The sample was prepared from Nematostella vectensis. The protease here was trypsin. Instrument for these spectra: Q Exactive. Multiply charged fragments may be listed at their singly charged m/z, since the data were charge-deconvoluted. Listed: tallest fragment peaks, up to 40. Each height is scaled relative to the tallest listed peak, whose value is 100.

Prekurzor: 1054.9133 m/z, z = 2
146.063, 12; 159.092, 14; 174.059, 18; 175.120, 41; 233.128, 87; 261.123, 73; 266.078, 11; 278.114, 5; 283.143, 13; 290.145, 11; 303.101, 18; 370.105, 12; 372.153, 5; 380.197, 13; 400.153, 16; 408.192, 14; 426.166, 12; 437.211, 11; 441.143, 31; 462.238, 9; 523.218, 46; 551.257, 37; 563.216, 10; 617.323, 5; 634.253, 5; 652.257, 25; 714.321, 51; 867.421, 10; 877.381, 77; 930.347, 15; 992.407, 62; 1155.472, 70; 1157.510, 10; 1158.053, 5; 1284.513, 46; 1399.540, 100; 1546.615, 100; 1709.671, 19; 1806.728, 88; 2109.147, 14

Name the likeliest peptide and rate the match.
(+42.01)-MEPYFDEYDYYNFDR, probability 99%

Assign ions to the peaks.
146.063 is a1; 174.059 is b1; 175.120 is y1; 233.128 is PY-CO internal; 261.123 is PY internal; 278.114 is YN internal; 290.145 is y2; 303.101 is b2; 400.153 is b3; 408.192 is PYF internal; 426.166 is YFD internal; 437.211 is y3; 523.218 is PYFD internal; 551.257 is y4; 563.216 is b4; 634.253 is y9-NH3^2; 652.257 is PYFDE internal; 714.321 is y5; 877.381 is y6; 992.407 is y7; 1155.472 is y8; 1284.513 is y9; 1399.540 is y10; 1546.615 is y11; 1709.671 is y12; 1806.728 is y13

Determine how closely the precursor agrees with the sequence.
A theoretical m/z of 1054.9146 puts the error at -1.2 ppm.

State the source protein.
Nuclear protein 1 (NEMVEDRAFT_v1g176307, A7T1V1), residues 1 to 15.

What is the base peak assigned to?
m/z 1546.615 = y11; the last 11 residues (FDEYDYYNFDR), charge 1+.